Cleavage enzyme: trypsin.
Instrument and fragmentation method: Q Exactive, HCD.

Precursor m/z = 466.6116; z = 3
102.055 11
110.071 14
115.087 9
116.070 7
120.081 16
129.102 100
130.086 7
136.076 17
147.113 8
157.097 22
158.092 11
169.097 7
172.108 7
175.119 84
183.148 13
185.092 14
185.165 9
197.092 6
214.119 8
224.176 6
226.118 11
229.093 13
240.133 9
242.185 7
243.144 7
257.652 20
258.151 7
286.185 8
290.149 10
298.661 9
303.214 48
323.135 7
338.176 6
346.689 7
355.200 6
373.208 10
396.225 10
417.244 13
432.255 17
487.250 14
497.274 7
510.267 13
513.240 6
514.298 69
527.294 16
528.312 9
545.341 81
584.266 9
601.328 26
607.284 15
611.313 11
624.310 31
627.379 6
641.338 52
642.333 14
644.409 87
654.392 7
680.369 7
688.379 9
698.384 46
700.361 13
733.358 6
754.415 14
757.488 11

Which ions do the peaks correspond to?
102.055 → imm(E)
158.092 → y(1)-NH3+
175.119 → y(1)+
224.176 → b(2)-H2O+
229.093 → int(NN)
242.185 → b(2)+
286.185 → y(2)-NH3+
303.214 → y(2)+
396.225 → b(4)-NH3+
432.255 → y(3)+
510.267 → b(5)-NH3+
527.294 → b(5)+
528.312 → y(4)-NH3+
545.341 → y(4)+
624.310 → b(6)-NH3+
627.379 → y(5)-NH3+
641.338 → b(6)+
644.409 → y(5)+
754.415 → b(7)+
757.488 → y(6)+

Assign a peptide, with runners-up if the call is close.
#1 KLGNNNIVLEKR: almost certain, 99%